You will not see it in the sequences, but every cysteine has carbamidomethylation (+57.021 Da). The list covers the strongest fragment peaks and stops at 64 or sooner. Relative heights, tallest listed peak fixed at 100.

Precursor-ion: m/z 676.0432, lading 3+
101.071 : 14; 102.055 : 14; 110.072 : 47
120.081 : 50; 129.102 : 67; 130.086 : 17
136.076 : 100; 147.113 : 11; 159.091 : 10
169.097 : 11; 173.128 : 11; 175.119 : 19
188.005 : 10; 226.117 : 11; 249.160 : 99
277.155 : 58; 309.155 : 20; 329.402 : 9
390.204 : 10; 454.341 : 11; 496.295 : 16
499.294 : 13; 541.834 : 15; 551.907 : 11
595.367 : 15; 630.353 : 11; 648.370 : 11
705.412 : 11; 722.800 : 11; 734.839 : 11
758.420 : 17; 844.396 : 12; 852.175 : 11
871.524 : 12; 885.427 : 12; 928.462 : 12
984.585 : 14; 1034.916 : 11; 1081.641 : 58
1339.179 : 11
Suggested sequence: LYVDQPAGTPLLYVHALR
Conf.: 90%
Molecular formula: C95H148N24O25 | Calculated monoisotopic mass: 2025.1047 Da | Protein's organism: Mus musculus | Measured neutral mass: 2025.108 Da
Matched peaks:
101.071  immonium Q
110.072  immonium H
136.076  immonium Y
169.097  internal PA
175.119  y1
226.117  internal QP
249.160  a2
277.155  b2
496.295  y4
595.367  y5
758.420  y6
871.524  y7
984.585  y8
1081.641  y9

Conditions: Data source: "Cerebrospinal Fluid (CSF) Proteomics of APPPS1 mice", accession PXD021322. The sample derives from Mus musculus. Experimental condition: material: cerebrospinal fluid; time: adult. The peptides result from digestion with trypsin. The measurements used Q Exactive as the mass spectrometer and HCD for fragmentation.